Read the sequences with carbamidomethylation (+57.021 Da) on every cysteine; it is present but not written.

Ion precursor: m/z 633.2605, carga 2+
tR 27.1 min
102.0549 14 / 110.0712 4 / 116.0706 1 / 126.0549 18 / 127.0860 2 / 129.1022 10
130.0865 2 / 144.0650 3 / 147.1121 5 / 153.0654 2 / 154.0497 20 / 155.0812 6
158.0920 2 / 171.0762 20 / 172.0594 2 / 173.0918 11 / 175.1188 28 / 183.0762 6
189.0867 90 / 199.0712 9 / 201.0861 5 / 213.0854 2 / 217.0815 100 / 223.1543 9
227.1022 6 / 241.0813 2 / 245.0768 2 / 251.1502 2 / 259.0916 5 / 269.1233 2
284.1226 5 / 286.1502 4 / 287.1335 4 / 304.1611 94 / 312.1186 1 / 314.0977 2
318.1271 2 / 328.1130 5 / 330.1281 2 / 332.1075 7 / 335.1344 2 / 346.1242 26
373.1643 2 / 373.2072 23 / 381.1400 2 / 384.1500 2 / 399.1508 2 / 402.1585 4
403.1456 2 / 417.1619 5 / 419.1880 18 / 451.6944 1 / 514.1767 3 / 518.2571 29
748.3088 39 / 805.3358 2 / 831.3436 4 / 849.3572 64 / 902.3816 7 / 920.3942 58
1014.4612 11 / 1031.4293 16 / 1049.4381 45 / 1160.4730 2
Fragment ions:
b2: 217.0815
y2: 304.1611
a2: 189.0867
y7: 849.3572
y8: 920.3942
y9: 1049.4381
y6: 748.3088
y4: 518.2571
y1: 175.1188
b3: 346.1242
y3: 419.1880
y9-H2O: 1031.4293
imm(E): 102.0549
internal AT: 173.0918
b2-H2O: 199.0712
y8-H2O: 902.3816
internal TDD: 332.1075
internal AT-H2O: 155.0812
internal EA-H2O: 183.0762
b3-H2O: 328.1130
b4: 417.1619
internal EA: 201.0861
internal EE: 259.0916
y7-H2O: 831.3436
y2-H2O: 286.1502
y2-NH3: 287.1335
y3-NH3: 402.1585
internal EE-H2O: 241.0813
b4-H2O: 399.1508
internal EEA: 330.1281
y1-NH3: 158.0920
y10-H2O: 1160.4730
internal ATDD: 403.1456
a3: 318.1271
internal TDD-H2O: 314.0977
internal DE: 245.0768
internal EEA-H2O: 312.1186
y8-H2O²⁺: 451.6944
Peptide call: SEEATDDVDER
Confidence: 99%
PTMs: none
Calculated mass: 1264.5055 Da
Precursor error: +0.7 ppm
Intensity explained: 82%
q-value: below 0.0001
Protein: Presenilin (MEDL_37426, A0A8S3STJ9)
Position in protein: 340-350
Species: Mytilus edulis
Observed mass: 1264.506 Da
Order taken from the database: S1-E2

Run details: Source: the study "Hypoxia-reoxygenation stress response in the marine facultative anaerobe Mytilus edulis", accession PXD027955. Source organism: Mytilus edulis. Recorded for this sample: material: digestive gland mitochondria; extract: phosphoprotein enrichment; treatment: normoxic control. Peptides were produced with trypsin as the protease. Recorded on Q Exactive.